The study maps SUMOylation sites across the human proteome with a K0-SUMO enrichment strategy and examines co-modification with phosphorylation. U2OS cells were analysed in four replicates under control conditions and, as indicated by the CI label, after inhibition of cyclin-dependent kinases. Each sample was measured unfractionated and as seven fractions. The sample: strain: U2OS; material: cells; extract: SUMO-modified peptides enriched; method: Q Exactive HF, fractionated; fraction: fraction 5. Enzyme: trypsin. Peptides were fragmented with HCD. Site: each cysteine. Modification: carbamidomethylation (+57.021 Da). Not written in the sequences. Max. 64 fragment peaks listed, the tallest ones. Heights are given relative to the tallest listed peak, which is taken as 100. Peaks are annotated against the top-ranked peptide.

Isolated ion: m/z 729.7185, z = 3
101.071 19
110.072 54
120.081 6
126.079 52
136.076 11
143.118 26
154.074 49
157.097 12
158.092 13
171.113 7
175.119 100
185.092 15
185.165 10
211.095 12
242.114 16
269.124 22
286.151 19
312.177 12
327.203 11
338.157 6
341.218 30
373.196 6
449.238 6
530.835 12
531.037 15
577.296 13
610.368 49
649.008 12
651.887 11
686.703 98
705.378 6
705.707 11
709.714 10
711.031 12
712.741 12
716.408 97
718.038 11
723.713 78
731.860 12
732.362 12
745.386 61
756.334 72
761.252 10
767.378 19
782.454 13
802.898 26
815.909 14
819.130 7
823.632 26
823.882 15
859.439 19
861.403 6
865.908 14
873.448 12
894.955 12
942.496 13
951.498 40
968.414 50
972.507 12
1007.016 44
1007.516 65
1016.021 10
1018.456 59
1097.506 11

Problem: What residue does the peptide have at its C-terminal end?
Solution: It is arginine (R).

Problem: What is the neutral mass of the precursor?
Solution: 2186.134 Da, i.e. (m/z − 1.00728) × 3.

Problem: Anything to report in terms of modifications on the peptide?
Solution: Nope.

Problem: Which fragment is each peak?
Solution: 175.119 y1; 756.334 y6; 968.414 y8; 731.860 y13²⁺; 767.378 y14²⁺; 802.898 y15²⁺; 859.439 y16²⁺; 894.955 y17²⁺; 951.498 y18²⁺; 686.703 y19³⁺; 286.151 b2; 782.454 b8; 610.368 b12²⁺; 716.408 b14²⁺; 942.496 b18²⁺; 1007.016 b19²⁺; 158.092 y1-NH3; 269.124 b2-NH3; 723.713 parent-H2O³⁺; 327.203 int(ALAA); 136.076 imm(Y); 732.362 y13²⁺ isotope; 1007.516 b19²⁺ isotope

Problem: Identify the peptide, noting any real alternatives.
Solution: ERLALAAGPALRPDMSYAER
Posterior probability: 99%